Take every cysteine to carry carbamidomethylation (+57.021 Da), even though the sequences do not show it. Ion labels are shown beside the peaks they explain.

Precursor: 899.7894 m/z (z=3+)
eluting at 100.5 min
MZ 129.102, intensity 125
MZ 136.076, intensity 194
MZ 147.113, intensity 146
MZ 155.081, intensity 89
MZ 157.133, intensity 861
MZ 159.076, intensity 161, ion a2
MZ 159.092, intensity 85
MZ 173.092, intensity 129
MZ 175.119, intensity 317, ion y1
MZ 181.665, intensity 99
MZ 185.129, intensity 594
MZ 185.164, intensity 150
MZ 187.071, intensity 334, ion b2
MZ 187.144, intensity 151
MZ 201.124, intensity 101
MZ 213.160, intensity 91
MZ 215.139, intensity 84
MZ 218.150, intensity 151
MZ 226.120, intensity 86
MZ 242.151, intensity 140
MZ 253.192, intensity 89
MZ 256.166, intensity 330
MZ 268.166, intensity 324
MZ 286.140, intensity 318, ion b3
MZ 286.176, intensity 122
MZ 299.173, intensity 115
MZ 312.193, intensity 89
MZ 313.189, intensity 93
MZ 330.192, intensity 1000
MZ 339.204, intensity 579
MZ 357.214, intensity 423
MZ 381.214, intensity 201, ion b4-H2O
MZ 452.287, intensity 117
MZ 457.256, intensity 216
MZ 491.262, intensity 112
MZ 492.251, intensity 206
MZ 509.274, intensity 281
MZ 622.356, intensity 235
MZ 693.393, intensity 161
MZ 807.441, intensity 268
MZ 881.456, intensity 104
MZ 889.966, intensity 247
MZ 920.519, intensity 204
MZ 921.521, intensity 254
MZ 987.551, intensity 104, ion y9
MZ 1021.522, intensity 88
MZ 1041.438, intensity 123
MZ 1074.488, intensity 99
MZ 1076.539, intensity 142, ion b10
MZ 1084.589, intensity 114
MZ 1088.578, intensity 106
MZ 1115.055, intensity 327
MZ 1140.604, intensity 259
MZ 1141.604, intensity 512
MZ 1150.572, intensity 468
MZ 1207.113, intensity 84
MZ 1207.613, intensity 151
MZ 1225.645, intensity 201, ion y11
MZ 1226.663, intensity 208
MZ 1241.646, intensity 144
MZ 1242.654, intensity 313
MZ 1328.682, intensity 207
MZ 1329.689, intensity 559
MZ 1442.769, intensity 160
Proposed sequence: GEVIASTFDRPPSDHTSVAELAIER - 90%
Monoisotopic mass: 2696.3406 Da
Mass error: +2.1 ppm
Bond coverage: 6 of 24
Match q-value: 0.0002
Measured neutral mass: 2696.346 Da
Another precursor seems to contribute: AIATLSTGYLNALQYAK, 2+, precursor 899.49. Ions: y1 147.113, b2 185.129, y2 218.150, b3 256.166, b4 357.214, y4 509.274, y5 622.356, y6 693.393, y7 807.441, y8 920.519, y10 1140.604, y11 1241.646, y12 1328.682

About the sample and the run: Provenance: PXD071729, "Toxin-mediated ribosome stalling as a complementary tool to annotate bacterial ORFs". The sample originates from Mycobacterium tuberculosis H37Rv. Cultures induced with anhydrotetracycline 36 h, labelled with azidohomoalanine 12 h; newly synthesized proteins captured on alkyne click-chemistry resin, on-column trypsin digestion; label-free LC-MS/MS on Orbitrap Eclipse. Digested with trypsin. Acquisition was done on Orbitrap Eclipse.